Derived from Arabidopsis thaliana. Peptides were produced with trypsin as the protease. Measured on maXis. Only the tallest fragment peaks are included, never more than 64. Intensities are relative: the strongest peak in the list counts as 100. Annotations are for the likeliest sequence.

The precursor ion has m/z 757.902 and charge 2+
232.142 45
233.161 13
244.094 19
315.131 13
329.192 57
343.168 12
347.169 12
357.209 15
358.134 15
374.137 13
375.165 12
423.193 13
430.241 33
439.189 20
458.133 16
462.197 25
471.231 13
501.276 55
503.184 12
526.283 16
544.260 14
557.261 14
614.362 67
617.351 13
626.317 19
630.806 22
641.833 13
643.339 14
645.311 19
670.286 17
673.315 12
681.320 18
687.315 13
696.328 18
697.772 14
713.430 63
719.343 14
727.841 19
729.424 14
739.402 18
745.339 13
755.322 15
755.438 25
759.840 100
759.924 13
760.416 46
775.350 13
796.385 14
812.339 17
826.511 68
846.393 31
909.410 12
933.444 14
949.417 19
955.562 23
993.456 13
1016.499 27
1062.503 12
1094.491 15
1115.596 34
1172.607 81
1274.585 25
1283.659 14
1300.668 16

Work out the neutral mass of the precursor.
The calculation (m/z − 1.00728) × 2 returns 1513.789 Da.

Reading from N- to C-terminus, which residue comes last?
Arginine, R.

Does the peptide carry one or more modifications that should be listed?
Yes. Modification(s): carbamidomethylation on C5.

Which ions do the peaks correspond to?
232.142: y2 +GR; 329.192: y3 +P; 430.241: y4 +T; 501.276: y5 +A; 614.362: y6 +I; 713.430: y7 +V; 826.511: y8 +I; 955.562: y9 +E; 1115.596: y10 +C(cam); 1172.607: y11 +G; 1300.668: y12 +Q; 1283.659: b12; 641.833: y12-18(2+)

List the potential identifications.
#1 ITQGC(cam)EIVIATPGR [0.99]

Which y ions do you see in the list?
y2, y3, y4, y5, y6, y7, y8, y9, y10, y11 and y12.

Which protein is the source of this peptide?
DEAD-box ATP-dependent RNA helicase 21 (RH21, P93008), residues 436 to 449; the same sequence is also encoded elsewhere (other genes: 1).

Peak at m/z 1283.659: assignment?
It is b12 at m/z 1283.659: the first 12 residues (ITQGCEIVIATP), charge 1+.

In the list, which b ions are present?
b12.